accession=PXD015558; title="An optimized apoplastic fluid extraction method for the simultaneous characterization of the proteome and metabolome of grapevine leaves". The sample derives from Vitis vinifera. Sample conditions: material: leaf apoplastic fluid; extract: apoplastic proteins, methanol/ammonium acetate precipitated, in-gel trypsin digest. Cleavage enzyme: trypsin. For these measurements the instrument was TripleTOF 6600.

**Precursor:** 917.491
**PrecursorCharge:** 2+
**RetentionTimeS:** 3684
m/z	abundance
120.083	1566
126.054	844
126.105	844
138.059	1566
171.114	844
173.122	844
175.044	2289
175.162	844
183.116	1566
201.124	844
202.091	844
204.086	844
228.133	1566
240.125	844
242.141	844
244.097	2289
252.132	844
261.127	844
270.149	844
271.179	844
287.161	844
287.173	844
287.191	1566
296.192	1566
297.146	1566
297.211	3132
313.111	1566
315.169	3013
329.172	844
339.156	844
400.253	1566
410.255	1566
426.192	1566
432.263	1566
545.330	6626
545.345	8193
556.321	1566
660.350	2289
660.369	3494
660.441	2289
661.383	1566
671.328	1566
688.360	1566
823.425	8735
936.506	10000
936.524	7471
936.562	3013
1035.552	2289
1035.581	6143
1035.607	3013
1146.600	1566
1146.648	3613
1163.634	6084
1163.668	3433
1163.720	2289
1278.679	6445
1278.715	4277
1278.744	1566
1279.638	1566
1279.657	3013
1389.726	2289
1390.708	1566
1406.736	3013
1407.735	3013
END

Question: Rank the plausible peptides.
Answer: {"IGGSLQDQVLYDIGSLR": 0.99}

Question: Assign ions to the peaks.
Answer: 171.114: b2, 183.116: internal SL-H2O, 201.124: internal SL, 228.133: b3, 244.097: internal QD, 271.179: y2-NH3, 287.173: a4, 297.146: b4-H2O, 315.169: b4, 410.255: b5-H2O, 432.263: y4, 545.345: y5, 556.321: b6, 660.369: y6, 661.383: y6 isotope, 671.328: b7, 823.425: y7, 936.506: y8, 1035.581: y9, 1146.600: y10-NH3, 1163.634: y10, 1278.679: y11, 1389.726: y12-NH3, 1390.708: y12-NH3 isotope, 1406.736: y12, 1407.735: y12 isotope

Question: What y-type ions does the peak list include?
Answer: y4, y5, y6, y7, y8, y9, y10, y11 and y12.

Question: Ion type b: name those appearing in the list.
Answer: b2, b3, b4, b6 and b7.